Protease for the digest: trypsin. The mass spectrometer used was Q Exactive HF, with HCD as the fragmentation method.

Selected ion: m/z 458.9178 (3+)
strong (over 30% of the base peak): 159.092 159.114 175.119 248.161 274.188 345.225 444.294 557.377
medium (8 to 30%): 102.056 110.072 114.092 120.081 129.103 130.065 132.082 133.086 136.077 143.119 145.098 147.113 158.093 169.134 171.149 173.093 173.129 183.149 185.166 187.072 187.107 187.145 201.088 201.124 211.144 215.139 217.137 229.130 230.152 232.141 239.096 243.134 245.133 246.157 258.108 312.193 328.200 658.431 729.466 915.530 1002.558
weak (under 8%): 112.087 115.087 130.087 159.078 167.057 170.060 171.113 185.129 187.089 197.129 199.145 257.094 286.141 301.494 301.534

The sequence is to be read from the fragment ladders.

The precursor is at m/z 458.9178, its charge is 3+, and its neutral mass is 1373.732 Da.

Take water plus a proton (19.018) as the start and read the y series from the C-terminus:
y1 175.119: +156.101 = R
y2 246.157: +71.038 = A
y3 345.225: +99.068 = V
y4 444.294: +99.069 = V
y5 557.377: +113.083 = L/I
y6 658.431: +101.054 = T
y7 729.466: +71.035 = A
y? 915.530: +186.064 = tentatively W, or A + D, or E + G, order unknown
y? 1002.558: +87.028 = S
From the end of the y ladder to the whole peptide (MH+): 372.18 = a stretch of undetermined residues

So far the sequence reads {372.18}S{186.064}ATLVVAR, with masses in place of the unread parts. Each L may be isoleucine.

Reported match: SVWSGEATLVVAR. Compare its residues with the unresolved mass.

372.18: SVW, 372.180 by calculation
186.064: GE, 186.064 by calculation
Whole peptide: calculated 1373.730 Da, measured 1373.732.

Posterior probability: 99%
Fragment annotation: [(159.114, "a2"), (444.294, "y4"), (175.119, "y1"), (159.092, "immonium W"), (345.225, "y3"), (557.377, "y5"), (187.107, "b2"), (215.139, "int(TL)"), (246.157, "y2"), (102.056, "immonium E"), (658.431, "y6"), (158.093, "y1-17"), (915.530, "y9"), (229.130, "y2-17"), (143.119, "int(VA-28)"), (729.466, "y7"), (173.093, "int(AT)"), (187.072, "int(GE)"), (145.098, "int(AT-28)"), (187.145, "int(TL-28)"), (258.108, "int(GEA)"), (328.200, "y3-17"), (201.088, "int(EA)"), (171.149, "int(VV-28)"), (1002.558, "y10"), (112.087, "immonium R-17"), (197.129, "int(TL-18)"), (171.113, "int(VA)"), (199.145, "int(VV)"), (159.078, "int(GE-28)")]